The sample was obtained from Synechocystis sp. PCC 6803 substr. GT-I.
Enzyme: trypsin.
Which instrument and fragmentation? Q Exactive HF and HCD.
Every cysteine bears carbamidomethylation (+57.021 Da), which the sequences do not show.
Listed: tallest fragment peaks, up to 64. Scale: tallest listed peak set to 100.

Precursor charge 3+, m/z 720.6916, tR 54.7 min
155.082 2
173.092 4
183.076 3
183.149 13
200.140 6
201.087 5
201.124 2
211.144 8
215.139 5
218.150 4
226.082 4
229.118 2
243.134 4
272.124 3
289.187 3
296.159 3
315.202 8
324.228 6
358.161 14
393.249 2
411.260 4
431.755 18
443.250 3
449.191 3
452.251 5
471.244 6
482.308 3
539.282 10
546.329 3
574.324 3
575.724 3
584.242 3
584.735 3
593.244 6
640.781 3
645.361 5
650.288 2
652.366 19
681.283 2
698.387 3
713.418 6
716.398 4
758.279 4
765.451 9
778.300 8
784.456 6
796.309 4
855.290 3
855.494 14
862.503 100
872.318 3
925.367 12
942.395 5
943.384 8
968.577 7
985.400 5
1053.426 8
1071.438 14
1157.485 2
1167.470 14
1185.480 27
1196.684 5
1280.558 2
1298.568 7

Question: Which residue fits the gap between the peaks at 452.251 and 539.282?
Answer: The two peaks differ by 87.031; this matches serine (S), residue mass 87.032.

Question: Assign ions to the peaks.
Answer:
mz,ion
173.092,a2
183.076,b2-H2O
183.149,internal IP-CO
200.140,y2-H2O
201.087,b2
201.124,y2-NH3
211.144,internal IP
218.150,y2
229.118,internal LD
289.187,y3
296.159,b3-H2O
324.228,internal IPI
411.260,internal PILS
431.755,y8 2+
452.251,y4
539.282,y5
574.324,internal PILSY
584.242,b10-H2O 2+
584.735,b10-NH3 2+
593.244,b10 2+
640.781,b11-H2O 2+
645.361,internal PILSYA
652.366,y6
681.283,b6
765.451,y7
778.300,b7-H2O
796.309,b7
862.503,y8
925.367,b8-H2O
943.384,b8
1053.426,b9-H2O
1071.438,b9
1157.485,a10
1167.470,b10-H2O
1185.480,b10
1280.558,b11-H2O
1298.568,b11

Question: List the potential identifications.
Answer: EALDDHDFQNIPILSYAAK
Probability correct: 99%
Not ruled out: none close
Likely interfering peptide: IEDLIAAGIIDPAK, 2+, precursor 719.91. Ions: b2 243.134, y3 315.202, b3 358.161, b4 471.244, y7 713.418, y8 784.456, y9 855.494, y10 968.577, y12 1196.684